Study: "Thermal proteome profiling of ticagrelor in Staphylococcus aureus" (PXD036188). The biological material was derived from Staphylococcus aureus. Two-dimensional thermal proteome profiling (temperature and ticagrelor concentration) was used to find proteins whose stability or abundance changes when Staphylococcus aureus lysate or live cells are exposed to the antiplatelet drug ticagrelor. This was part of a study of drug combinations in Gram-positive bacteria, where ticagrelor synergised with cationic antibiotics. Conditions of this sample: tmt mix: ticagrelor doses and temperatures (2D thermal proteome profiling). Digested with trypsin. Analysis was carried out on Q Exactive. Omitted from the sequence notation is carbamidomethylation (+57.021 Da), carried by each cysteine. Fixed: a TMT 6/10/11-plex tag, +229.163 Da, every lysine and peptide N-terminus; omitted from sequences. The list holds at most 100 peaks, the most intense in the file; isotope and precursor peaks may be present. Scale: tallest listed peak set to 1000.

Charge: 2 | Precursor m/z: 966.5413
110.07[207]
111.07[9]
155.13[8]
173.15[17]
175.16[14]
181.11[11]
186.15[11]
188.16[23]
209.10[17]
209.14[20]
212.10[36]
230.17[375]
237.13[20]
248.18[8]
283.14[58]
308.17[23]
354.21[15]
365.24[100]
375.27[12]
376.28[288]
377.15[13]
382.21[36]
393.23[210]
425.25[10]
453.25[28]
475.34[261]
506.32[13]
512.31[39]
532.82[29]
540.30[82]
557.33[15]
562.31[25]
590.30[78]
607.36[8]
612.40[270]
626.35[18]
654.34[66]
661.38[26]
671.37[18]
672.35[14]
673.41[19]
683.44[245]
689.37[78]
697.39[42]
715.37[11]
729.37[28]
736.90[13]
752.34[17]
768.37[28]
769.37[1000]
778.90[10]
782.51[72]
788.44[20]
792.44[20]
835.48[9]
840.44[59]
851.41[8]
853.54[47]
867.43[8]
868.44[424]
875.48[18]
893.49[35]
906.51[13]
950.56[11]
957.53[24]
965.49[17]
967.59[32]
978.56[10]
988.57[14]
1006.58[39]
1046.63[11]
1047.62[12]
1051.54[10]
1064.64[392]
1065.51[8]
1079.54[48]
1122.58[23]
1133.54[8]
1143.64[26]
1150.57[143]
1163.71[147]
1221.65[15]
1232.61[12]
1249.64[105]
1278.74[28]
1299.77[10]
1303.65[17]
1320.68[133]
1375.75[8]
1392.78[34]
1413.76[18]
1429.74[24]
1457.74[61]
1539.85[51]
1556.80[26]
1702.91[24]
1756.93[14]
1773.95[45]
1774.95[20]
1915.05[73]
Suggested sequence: YFNDVPNAVAHVK
Estimated probability: 99%
Modified residues: only the fixed ones | Formula: C84[13C]8H140N20[15N]2O23 | Calculated monoisotopic mass: 1931.0671 Da | Mass error: +0.5 ppm | Protein's organism: Staphylococcus aureus | Residues whose order the peaks leave open: P6-N7
Peak labels: 110.07 (immonium H), 111.07 (immonium H M+1), 181.11 (internal-AH-CO), 209.10 (internal-AH), 209.14 (internal-HV-CO), 212.10 (internal-PN), 230.17 (cleaved tag), 237.13 (internal-HV), 283.14 (internal-PNA), 308.17 (internal-VAH), 365.24 (a1+), 376.28 (y1+), 377.15 (internal-FND), 382.21 (internal-VPNA), 393.23 (b1+), 453.25 (internal-PNAVA), 475.34 (y2+), 512.31 (a2+), 532.82 (y8++), 540.30 (b2+), 590.30 (internal-PNAVAH), 612.40 (y3+), 626.35 (a3+), 654.34 (b3+), 683.44 (y4+), 729.37 (b11++), 752.34 (b4-NH3+), 769.37 (b4+), 778.90 (b12++), 782.51 (y5+), 840.44 (a5+), 851.41 (b5-NH3+), 853.54 (y6+), 868.44 (b5+), 950.56 (y7-NH3+), 957.53 (prec-H2O++), 1047.62 (y8-NH3+), 1051.54 (a7+), 1064.64 (y8+), 1079.54 (b7+), 1122.58 (a8+), 1133.54 (b8-NH3+), 1150.57 (b8+), 1163.71 (y9+), 1221.65 (a9+), 1232.61 (b9-NH3+), 1249.64 (b9+), 1278.74 (y10+), 1303.65 (b10-NH3+), 1320.68 (b10+), 1375.75 (y11-NH3+), 1392.78 (y11+), 1429.74 (a11+), 1457.74 (b11+), 1539.85 (y12+), 1556.80 (b12+)